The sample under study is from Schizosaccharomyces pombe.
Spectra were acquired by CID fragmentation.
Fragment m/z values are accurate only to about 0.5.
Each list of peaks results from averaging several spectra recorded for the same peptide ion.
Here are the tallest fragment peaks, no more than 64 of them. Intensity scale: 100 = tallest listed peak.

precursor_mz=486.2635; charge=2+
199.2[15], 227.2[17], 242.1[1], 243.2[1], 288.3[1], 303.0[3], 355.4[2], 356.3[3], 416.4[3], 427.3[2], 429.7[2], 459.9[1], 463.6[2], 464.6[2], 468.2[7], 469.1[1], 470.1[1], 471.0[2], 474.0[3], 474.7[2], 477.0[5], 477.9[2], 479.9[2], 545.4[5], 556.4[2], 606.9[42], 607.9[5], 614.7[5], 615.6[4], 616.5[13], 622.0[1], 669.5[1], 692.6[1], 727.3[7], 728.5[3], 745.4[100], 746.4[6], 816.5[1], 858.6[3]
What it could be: {"IIEAELFH": 0.99}
Monoisotopic mass: 970.5124 Da
Explained intensity: 63%
Bond coverage: 5 of 7
Source protein: Fatty acid synthase subunit alpha (fas2, Q10289)
Species: Schizosaccharomyces pombe
Identified fragments:
| m/z | ion |
|---|---|
| 416.4 | y3 |
| 545.4 | y4 |
| 616.5 | y5 |
| 745.4 | y6 |
| 858.6 | y7 |
| 227.2 | b2 |
| 356.3 | b3 |
| 427.3 | b4 |
| 727.3 | y6-H2O |
| 199.2 | a2 |
| 746.4 | y6 M+1 |